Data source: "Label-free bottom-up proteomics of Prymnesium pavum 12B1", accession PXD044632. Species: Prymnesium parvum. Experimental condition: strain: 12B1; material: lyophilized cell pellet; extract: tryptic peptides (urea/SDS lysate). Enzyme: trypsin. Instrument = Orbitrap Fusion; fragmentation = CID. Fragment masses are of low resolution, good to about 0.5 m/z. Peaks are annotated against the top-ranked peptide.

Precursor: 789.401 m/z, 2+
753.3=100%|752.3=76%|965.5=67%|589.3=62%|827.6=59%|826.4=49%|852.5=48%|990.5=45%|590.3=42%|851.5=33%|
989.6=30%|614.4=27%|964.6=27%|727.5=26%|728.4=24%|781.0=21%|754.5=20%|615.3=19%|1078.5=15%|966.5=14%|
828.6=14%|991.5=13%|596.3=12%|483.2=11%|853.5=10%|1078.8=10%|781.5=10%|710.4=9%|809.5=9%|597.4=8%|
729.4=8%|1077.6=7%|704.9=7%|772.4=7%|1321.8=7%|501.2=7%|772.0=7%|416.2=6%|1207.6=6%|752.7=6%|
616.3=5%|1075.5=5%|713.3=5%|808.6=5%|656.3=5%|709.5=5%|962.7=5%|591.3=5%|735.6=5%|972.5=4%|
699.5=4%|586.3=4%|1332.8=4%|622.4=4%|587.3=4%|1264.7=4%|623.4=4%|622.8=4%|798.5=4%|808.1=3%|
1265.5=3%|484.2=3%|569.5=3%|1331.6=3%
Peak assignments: y5 = 589.3, y6 = 752.3, y7 = 851.5, y8 = 964.6, y9 = 1077.6, b6 = 501.2, b7 = 614.4, b8 = 727.5, b9 = 826.4, b10 = 989.6, b6-H2O = 483.2, b7-H2O = 596.3, b8-H2O = 709.5, b9-H2O = 808.6, b9-NH3 = 809.5, a8 = 699.5, a9 = 798.5
Possible sequences:
  GLSGGEIIVYPDETK	fairly confident
Explained intensity: 37%
Backbone bonds with an ion: 5 of 14
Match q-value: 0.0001
Protein match: Glutamate synthase [NADH] (AB1Y20_018047, A0AB34JQM8)
Residues: 1365-1379
Precursor neutral mass: 1576.787 Da
Order not fixed by the main ion series: G1-E6, P11-K15